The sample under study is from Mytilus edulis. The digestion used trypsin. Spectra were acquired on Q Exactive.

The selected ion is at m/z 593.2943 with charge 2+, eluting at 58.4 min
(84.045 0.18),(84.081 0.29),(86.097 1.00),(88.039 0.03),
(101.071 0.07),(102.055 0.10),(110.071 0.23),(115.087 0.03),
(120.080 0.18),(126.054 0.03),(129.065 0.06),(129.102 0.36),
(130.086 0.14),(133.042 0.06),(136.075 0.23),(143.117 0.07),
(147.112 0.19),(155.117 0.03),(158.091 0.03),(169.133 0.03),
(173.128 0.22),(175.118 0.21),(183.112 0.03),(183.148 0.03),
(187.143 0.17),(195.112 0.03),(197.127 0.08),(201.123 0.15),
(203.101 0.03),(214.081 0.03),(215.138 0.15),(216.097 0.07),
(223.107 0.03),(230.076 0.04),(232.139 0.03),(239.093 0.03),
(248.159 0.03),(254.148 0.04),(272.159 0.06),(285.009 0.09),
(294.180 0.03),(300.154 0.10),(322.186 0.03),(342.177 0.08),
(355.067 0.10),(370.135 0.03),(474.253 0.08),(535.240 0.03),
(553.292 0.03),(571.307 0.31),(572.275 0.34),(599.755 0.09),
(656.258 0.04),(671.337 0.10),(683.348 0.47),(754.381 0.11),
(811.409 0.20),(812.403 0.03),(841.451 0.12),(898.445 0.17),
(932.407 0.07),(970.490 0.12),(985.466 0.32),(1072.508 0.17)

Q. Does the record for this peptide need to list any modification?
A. No, none to report.

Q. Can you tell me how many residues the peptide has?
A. 11 residues.

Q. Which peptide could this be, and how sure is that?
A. LSSSGAPYTFR (probable, 90%)

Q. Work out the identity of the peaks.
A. 86.097 imm. L/I, 101.071 GA-CO internal, 120.080 imm. F, 129.065 GA internal, 136.075 imm. Y, 158.091 y1-NH3, 173.128 a2, 175.118 y1, 183.112 b2-H2O, 201.123 b2, 216.097 SGA internal, 322.186 y2, 342.177 y5++, 683.348 y5, 754.381 y6, 811.409 y7, 898.445 y8, 985.466 y9, 1072.508 y10

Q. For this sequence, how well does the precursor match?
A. Error in ppm: -7.2 (calculated m/z 593.2986).